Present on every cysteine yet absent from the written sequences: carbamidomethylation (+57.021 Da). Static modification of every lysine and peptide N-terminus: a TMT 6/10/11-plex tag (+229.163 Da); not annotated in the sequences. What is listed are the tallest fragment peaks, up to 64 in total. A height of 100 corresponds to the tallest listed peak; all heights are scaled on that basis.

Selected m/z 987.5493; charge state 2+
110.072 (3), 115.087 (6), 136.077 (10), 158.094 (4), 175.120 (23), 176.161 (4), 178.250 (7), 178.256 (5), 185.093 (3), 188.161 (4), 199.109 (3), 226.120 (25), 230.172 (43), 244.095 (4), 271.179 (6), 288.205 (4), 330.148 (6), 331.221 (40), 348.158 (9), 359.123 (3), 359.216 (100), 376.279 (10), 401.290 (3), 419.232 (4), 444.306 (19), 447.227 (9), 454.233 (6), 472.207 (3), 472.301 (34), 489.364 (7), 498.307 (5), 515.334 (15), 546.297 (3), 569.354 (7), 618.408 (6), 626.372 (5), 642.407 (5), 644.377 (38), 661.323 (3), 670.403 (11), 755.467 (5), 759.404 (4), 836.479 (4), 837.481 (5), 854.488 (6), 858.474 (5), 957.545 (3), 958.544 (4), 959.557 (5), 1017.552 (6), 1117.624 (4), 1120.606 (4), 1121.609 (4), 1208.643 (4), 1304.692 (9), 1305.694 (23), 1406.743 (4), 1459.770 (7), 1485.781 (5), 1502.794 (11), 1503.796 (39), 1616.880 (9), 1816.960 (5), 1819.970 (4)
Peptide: ELPTPSYVVDENLLR
Est. probability: 0.99
PTMs: only the fixed ones | Mass error: +8.5 ppm | Matched intensity: 72% | Backbone bonds with an ion: 13 of 14 | From protein: Carboxynorspermidine decarboxylase (Dhaf_1556, B8FP81) | Location: 5-19 | Organism: Desulfitobacterium hafniense | Measured neutral mass: 1973.084 Da
Interpreted peaks: 175.12 (y1); 288.21 (y2); 401.29 (y3); 515.33 (y4); 644.38 (y5); 759.40 (y6); 858.47 (y7); 957.55 (y8); 1120.61 (y9); 1304.69 (y11); 1502.79 (y13); 359.22 (b1); 472.30 (b2); 569.35 (b3); 670.40 (b4); 854.49 (b6); 1017.55 (b7); 1459.77 (b11); 158.09 (y1-17); 271.18 (y2-17); 498.31 (y4-17); 626.37 (y5-18); 1485.78 (y13-17); 836.48 (b6-18); 331.22 (a1); 444.31 (a2); 642.41 (a4); 185.09 (PS internal); 199.11 (PT internal); 244.10 (EN internal); 330.15 (PSY-18 internal); 348.16 (PSY internal); 359.12 (DEN internal); 447.23 (PSYV internal); 472.21 (DENL internal); 546.30 (PSYVV internal); 661.32 (PSYVVD internal); 136.08 (imm Y); 230.17 (tag ion); 958.54 (y8 iso1); 1121.61 (y9 iso1)

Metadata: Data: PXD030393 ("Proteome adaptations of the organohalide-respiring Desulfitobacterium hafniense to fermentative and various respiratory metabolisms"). Sampled organism(s): Desulfitobacterium hafniense DCB-2. Sample details: strain: DCB-2; material: cells; extract: OFF-Gel peptide fraction; fraction: 01. Protease used: trypsin. Precursors were fragmented using HCD; instrument: Orbitrap Fusion Lumos.